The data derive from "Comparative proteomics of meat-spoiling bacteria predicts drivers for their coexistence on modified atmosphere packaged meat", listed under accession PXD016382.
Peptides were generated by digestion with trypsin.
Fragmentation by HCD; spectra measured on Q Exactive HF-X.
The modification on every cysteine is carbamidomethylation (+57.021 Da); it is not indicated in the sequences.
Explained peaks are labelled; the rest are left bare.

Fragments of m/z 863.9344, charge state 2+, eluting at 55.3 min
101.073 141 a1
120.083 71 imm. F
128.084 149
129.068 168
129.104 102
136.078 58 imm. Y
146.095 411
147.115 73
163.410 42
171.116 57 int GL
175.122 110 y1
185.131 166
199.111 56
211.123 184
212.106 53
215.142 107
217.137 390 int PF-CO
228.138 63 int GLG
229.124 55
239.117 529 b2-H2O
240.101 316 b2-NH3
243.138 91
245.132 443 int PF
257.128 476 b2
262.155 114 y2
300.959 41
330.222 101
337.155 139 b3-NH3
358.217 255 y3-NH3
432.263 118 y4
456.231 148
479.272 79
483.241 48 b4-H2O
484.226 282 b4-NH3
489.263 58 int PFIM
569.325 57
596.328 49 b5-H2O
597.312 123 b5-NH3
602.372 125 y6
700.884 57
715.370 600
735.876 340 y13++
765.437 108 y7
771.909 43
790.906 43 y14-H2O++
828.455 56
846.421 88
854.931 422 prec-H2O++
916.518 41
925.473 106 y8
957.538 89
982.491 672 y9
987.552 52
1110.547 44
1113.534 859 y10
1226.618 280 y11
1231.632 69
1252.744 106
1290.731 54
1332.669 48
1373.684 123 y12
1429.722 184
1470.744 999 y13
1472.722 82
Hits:
1. QQPFIMGCYGLGISR (0.99)
Modified residues: only the fixed ones; Elemental formula: C76H119N21O21S2; Theoretical neutral mass: 1725.8331 Da; Backbone bonds with an ion: 11 of 14; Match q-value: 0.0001; Protein: Proline--tRNA ligase (proS, A0A2X0R1A9); Position in protein: 433-447; Measured neutral mass: 1725.854 Da
Looks chimeric with: LAIPTDEAELDIEAVK, charge 2, m/z 863.97; its peaks: y1 147.115, b2 185.131, y8 916.518, y9 987.552, y12 1332.669, y13 1429.722